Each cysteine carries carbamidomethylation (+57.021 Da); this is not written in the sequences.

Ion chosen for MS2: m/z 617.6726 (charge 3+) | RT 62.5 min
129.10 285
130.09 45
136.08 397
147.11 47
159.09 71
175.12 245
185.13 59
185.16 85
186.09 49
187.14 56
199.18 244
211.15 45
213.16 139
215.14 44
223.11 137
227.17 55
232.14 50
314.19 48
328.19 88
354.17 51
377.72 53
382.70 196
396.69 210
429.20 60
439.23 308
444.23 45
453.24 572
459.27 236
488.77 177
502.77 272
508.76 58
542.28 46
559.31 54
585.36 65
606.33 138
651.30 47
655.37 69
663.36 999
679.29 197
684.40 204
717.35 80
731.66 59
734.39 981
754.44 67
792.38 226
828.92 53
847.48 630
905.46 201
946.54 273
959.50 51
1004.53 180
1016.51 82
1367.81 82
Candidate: YSPHGHILVLAGFGNLR (confidence 99%)
PTMs: none
Elemental formula: C86H131N25O21
Calculated mass: 1849.9951 Da
Bond coverage: 9 of 16
Protein: Eukaryotic translation initiation factor 2A (Eif2a, Q8BJW6)
Position in protein: 322-338
Neutral mass: 1849.996 Da
Specificity: one end was not made by the enzyme
Order taken from the database: Y1-H6, G14-L16
Assignments:
m/z 136.08: Y immonium
m/z 175.12: y1+
m/z 185.13: internal-LA
m/z 185.16: internal-LV-CO
m/z 199.18: internal-IL-CO
m/z 213.16: internal-LV
m/z 223.11: a2+
m/z 227.17: internal-IL
m/z 396.69: b7++
m/z 429.20: internal-PHGH
m/z 444.23: b8-H2O++
m/z 453.24: b8++
m/z 459.27: y4+
m/z 502.77: b9++
m/z 542.28: internal-PHGHI
m/z 559.31: b10++
m/z 606.33: y5+
m/z 651.30: a6+
m/z 655.37: internal-PHGHIL
m/z 663.36: y6+
m/z 679.29: b6+
m/z 734.39: y7+
m/z 792.38: b7+
m/z 847.48: y8+
m/z 905.46: b8+
m/z 946.54: y9+
m/z 1004.53: b9+

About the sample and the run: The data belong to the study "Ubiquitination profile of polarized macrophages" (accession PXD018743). The sample under study is from Mus musculus. Experimental condition: material: macrophages; treatment: interleukin-4; extract: K-ε-GG ubiquitin remnant peptide enrichment. The sample was digested using trypsin. Fragmentation was carried out by HCD, with Q Exactive as the instrument.